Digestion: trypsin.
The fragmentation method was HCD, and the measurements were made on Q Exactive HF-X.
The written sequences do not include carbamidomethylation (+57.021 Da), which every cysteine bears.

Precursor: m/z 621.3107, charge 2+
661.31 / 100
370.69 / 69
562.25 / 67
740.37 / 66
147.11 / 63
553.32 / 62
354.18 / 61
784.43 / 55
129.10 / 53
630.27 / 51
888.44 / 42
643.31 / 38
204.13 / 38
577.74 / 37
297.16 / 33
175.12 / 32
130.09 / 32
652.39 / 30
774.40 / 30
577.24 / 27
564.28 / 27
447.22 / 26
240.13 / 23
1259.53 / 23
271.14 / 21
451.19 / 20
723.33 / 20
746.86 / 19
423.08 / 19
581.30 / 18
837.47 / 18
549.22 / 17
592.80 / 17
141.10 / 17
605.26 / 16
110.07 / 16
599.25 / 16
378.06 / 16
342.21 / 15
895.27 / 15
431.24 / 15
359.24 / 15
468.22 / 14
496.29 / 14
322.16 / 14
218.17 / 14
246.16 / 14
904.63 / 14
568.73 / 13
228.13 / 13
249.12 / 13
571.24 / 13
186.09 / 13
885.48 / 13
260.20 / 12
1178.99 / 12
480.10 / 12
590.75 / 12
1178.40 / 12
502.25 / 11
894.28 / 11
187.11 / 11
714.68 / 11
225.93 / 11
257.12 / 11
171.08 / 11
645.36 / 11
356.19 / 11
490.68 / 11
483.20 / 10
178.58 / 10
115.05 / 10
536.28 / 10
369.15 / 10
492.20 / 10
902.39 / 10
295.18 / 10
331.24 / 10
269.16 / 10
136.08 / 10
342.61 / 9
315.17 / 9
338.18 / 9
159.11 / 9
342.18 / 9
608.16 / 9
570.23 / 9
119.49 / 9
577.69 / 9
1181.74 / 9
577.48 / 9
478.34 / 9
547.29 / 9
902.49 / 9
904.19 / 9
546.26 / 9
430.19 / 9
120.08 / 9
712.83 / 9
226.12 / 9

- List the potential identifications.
  [Gln->pyro-Glu]-QK[GG]NIVDNEGK
Assignment confidence: 99%

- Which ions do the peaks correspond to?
  y(6) (661.31); y(5) (562.25); y(1) (147.11); b(2) (354.18); y(1)-18 (129.10); y(8) (888.44); y(2) (204.13); y(1)-17 (130.09); y(7) (774.40); y(4) (447.22); b(3)-17 (451.19); b(4) (581.30); b(3) (468.22); y(2)-17 (187.11); y(3)-18 (315.17); y(4)-17 (430.19)

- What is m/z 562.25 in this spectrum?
  Assignment for m/z 562.25: y(5), i.e. the last 5 residues (DNEGK), charge 1+.

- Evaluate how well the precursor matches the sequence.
  The calculated m/z equals 621.3097; accordingly, the error equals +1.7 ppm.